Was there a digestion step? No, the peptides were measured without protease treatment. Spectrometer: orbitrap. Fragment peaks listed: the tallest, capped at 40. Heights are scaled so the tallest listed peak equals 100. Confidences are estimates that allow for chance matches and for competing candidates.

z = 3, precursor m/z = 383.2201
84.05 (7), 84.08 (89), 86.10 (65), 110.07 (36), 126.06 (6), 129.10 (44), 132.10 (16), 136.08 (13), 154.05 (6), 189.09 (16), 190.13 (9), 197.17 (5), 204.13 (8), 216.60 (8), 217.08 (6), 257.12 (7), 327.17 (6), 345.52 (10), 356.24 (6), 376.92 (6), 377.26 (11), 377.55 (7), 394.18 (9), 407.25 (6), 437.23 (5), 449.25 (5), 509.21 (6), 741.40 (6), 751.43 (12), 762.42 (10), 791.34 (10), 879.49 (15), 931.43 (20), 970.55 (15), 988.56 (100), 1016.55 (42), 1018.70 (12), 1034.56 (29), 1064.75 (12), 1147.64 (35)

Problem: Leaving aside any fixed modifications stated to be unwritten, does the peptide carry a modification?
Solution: Modifications to report: none.

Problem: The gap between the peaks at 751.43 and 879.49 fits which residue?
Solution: Taking the difference yields 128.06, in agreement with glutamine (Q), residue mass 128.06.

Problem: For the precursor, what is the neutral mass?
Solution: The calculation (m/z − 1.00728) × 3 returns 1146.638 Da.

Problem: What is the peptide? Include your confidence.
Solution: {"RLHSTRQHL": "95%"}

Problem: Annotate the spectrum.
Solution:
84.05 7 immonium Q-NH3
84.08 89 ?
86.10 65 immonium L/I
110.07 36 immonium H
126.06 6 ?
129.10 44 ?
132.10 16 y1
136.08 13 ?
154.05 6 ?
189.09 16 ?
190.13 9 ?
197.17 5 ?
204.13 8 b3++
216.60 8 ?
217.08 6 ?
257.12 7 ?
327.17 6 ?
345.52 10 ?
356.24 6 ?
376.92 6 ?
377.26 11 ?
377.55 7 ?
394.18 9 ?
407.25 6 b3
437.23 5 ?
449.25 5 ?
509.21 6 ?
741.40 6 y6
751.43 12 b6
762.42 10 ?
791.34 10 ?
879.49 15 b7
931.43 20 ?
970.55 15 ?
988.56 100 a8
1016.55 42 b8
1018.70 12 ?
1034.56 29 ?
1064.75 12 ?
1147.64 35 p

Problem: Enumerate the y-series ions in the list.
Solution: y1 and y6.